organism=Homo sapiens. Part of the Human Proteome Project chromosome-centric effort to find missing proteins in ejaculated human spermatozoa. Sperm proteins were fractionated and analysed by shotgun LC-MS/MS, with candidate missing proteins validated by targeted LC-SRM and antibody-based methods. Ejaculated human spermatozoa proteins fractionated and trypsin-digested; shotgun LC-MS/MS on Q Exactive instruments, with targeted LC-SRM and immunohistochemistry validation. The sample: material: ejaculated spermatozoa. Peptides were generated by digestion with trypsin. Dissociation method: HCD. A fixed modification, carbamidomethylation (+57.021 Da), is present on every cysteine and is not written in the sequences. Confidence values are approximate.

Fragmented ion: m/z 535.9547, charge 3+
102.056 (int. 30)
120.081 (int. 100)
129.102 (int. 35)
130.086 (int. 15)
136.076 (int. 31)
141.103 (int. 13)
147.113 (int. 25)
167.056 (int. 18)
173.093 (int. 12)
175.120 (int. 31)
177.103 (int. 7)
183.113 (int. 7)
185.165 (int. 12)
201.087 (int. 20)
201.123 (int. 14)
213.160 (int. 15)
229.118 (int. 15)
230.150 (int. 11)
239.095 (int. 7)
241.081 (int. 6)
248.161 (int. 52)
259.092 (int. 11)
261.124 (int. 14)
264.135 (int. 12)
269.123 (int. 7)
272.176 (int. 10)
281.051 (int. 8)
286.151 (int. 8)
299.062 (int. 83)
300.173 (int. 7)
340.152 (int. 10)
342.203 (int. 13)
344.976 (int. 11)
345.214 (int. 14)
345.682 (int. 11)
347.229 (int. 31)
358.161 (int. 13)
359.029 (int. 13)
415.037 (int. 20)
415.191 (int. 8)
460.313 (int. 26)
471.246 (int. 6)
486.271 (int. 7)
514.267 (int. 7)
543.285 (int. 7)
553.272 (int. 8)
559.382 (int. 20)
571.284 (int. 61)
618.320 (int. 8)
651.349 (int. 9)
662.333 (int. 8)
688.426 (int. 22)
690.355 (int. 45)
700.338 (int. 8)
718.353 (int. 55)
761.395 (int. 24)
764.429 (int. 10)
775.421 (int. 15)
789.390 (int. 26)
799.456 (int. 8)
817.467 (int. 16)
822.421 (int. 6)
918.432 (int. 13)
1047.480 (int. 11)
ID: EREVGFAEEVLVTK (confidence 0.99)
Elemental formula: C71H116N18O24 | Calculated mass: 1604.8410 Da | Explained intensity: 70% | Organism: Homo sapiens
Ion assignments:
  102.056 a1+
  120.081 imm. F
  129.102 y1-H2O+
  130.086 y1-NH3+
  147.113 y1+
  173.093 internal AE-CO
  183.113 internal VT-H2O
  185.165 internal VL-CO
  201.087 internal AE
  201.123 internal VT
  213.160 internal VL
  229.118 internal EV
  230.150 y2-H2O+
  241.081 internal EE-H2O
  248.161 y2+
  259.092 internal EE
  269.123 b2-NH3+
  286.151 b2+
  340.152 internal EEV-H2O
  342.203 internal EVL
  347.229 y3+
  358.161 internal EEV
  415.191 b3+
  460.313 y4+
  471.246 internal EEVL
  486.271 a4+
  514.267 b4+
  543.285 a5+
  553.272 b5-H2O+
  559.382 y5+
  571.284 b5+
  688.426 y6+
  690.355 a6+
  700.338 b6-H2O+
  718.353 b6+
  761.395 a7+
  789.390 b7+
  799.456 y7-H2O+
  817.467 y7+
  918.432 b8+
  1047.480 b9+